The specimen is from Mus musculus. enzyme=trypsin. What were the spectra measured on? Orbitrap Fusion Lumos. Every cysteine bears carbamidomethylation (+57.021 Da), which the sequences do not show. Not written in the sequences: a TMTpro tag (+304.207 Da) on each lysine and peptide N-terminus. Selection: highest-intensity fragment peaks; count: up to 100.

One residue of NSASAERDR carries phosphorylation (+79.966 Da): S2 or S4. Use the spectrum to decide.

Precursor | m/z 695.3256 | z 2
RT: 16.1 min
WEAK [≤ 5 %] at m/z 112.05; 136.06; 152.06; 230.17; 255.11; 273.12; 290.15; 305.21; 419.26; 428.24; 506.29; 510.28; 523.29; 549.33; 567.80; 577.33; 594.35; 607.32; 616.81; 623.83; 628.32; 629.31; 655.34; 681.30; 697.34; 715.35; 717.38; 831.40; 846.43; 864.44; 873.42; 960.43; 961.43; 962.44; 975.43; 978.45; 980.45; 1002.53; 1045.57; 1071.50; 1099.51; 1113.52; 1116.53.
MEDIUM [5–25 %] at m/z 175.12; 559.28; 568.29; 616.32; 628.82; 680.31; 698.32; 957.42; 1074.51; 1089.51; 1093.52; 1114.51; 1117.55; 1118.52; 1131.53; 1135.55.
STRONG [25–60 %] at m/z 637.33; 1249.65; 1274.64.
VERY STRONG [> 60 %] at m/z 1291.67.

It is on S4, making the peptide NSAS(ph)AERDR. A fit to b2 at 506.29 and b3 at 577.33 is obtained with S4 and not with S2.

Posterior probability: 99%
Identified fragments: y1 at 175.12, y2-NH3 at 273.12, y2 at 290.15, intact tag at 305.21, b1 at 419.26, y3-H2O at 428.24, b2 at 506.29, a3 at 549.33, b8-H3PO4(2+) at 559.28, b3 at 577.33, y6-H3PO4 at 715.35, b5-H3PO4 at 717.38, b6-H3PO4 at 846.43, y8-H3PO4 at 873.42, b7-H3PO4 at 1002.53, b8-H3PO4 at 1117.55